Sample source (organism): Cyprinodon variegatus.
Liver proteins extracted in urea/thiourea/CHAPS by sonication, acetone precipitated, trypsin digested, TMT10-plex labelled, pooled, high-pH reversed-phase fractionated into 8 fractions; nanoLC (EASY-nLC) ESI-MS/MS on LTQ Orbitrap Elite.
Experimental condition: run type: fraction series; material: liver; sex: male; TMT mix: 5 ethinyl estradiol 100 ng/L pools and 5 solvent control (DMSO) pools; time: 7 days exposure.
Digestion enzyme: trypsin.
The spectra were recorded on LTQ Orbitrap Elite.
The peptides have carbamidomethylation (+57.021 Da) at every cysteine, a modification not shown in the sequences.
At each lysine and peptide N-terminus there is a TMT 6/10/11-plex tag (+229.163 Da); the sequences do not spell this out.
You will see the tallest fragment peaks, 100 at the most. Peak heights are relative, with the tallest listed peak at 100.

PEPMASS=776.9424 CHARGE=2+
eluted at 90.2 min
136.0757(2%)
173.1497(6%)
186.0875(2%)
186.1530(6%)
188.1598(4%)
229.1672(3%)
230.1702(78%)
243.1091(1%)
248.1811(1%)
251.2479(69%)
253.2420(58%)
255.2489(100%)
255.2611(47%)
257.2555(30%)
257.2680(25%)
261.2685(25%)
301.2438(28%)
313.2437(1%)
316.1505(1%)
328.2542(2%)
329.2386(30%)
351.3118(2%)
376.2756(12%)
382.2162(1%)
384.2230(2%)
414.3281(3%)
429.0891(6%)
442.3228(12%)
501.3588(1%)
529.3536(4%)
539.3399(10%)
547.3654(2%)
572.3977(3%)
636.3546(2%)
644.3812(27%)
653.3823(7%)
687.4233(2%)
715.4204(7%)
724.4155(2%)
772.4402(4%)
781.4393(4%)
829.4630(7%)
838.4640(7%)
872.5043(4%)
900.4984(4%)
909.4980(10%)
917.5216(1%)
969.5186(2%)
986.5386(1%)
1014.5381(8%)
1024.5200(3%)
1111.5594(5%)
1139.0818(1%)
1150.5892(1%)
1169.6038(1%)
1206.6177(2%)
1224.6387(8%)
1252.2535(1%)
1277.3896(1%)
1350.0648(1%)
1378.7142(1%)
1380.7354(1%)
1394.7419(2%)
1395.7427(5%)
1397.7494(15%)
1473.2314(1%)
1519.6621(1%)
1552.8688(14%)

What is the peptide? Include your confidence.
1) VLSDAGGANYK - 99%

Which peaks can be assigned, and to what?
y1 (376.28) | y2 (539.34) | y3 (653.38) | y4 (724.42) | y5 (781.44) | y6 (838.46) | y7 (909.50) | y8 (1024.52) | y9 (1111.56) | y10 (1224.64) | b1 (329.24) | b2 (442.32) | b3 (529.35) | b4 (644.38) | b5 (715.42) | b6 (772.44) | b7 (829.46) | b8 (900.50) | b9 (1014.54) | y3-NH3 (636.35) | a1 (301.24) | a2 (414.33) | a3 (501.36) | a5 (687.42) | a8 (872.50) | precursor (1552.87) | int(AGG) (186.09) | int(GAN) (243.11) | int(LSD) (316.15) | imm. Y (136.08) | cleaved tag (230.17)

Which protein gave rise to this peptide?
Elongation factor Tu (A0A3Q2GD18), residues 75 to 85; the same sequence is also encoded elsewhere (other genes: 1).

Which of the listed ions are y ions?
y1, y2, y3, y4, y5, y6, y7, y8, y9 and y10.

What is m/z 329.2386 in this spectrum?
The signal at m/z 329.2386 corresponds to b1, namely the first residue (V), charge 1+.